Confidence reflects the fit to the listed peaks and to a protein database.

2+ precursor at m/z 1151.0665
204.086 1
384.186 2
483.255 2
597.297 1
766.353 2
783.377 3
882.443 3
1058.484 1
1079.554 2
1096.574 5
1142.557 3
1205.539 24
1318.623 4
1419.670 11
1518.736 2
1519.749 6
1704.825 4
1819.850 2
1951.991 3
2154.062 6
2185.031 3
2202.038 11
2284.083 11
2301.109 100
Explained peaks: [(1205.539, "y10"), (1318.623, "y11 +I"), (1419.670, "y12 +T"), (1518.736, "y13 +V"), (1704.825, "y14 +W"), (2202.038, "y19"), (483.255, "b5"), (597.297, "b6 +N"), (783.377, "b7 +W"), (882.443, "b8 +V"), (1096.574, "b10 +TI"), (1951.991, "b17"), (2154.062, "b19 +SD"), (2185.031, "y19-NH3"), (766.353, "b7-NH3"), (1079.554, "b10-NH3"), (1142.557, "p-NH3++"), (2301.109, "p"), (384.186, "internal PTGQ")]
Assignment: VPTGQNWVTIPREQLTMSDE
Estimated probability: 90%
Molecular formula: C99H157N27O34S | Precursor mass error: +3.4 ppm | Cleavages seen: 9 of 19 | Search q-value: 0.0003 | Source protein: Interleukin-27 receptor subunit alpha (IL27RA, A5D7S4) | Species: Bos taurus | Observed mass: 2300.118 Da

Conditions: Sample organism: Bos taurus. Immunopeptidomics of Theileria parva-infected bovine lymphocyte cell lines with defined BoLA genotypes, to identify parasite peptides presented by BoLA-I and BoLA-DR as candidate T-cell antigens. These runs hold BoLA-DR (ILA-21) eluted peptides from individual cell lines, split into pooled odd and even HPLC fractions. These peptides were analyzed without prior protease digestion.